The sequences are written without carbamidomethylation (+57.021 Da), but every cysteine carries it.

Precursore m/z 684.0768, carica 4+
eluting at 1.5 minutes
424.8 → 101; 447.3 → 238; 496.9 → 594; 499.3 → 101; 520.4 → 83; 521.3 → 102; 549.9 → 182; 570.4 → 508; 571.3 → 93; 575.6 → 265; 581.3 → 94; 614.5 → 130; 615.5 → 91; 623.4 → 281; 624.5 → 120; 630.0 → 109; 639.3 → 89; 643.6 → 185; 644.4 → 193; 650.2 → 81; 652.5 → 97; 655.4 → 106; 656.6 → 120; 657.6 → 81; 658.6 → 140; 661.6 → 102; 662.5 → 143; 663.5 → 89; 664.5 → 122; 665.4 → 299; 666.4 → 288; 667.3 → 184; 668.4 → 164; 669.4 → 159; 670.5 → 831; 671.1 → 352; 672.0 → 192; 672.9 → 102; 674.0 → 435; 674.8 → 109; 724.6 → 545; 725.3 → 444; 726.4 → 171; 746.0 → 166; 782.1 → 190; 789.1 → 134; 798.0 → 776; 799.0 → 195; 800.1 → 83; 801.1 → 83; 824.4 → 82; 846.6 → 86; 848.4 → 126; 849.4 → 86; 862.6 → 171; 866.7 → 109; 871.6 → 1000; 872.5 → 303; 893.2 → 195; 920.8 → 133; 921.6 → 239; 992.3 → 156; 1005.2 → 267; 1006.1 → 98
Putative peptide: VM(ox)HDPEPAVFFTTFGASTLDHELR, 99%
Modifications: oxidation on M2
Molecular formula: C123H181N31O38S
Calculated mass: 2732.2905 Da
Bond coverage: 7 of 23
Order taken from the database: V1-E6, P7-A8, T13-T18, L19-R24
Peak identities:
  782.1 y(6)
  674.0 y(12) 2+
  724.6 y(13) 2+
  798.0 y(14) 2+
  871.6 y(15) 2+
  920.8 y(16) 2+
  1005.2 y(18) 2+
  670.5 y(18) 3+
  893.2 b(8)
  447.3 b(8) 2+
  992.3 b(9)
  496.9 b(9) 2+
  570.4 b(10) 2+

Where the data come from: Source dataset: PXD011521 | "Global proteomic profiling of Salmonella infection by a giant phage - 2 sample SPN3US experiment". Cells pelleted and boiled in SDS buffer; SDS-PAGE with six gel slices per lane; TCEP reduction, iodoacetamide alkylation, trypsin digestion; label-free HPLC-ESI-MS/MS on an LTQ Orbitrap Velos Pro. Cleavage enzyme: trypsin. The experiment used LTQ Orbitrap Velos as its mass spectrometer. Fragment tolerance: 0.5 m/z.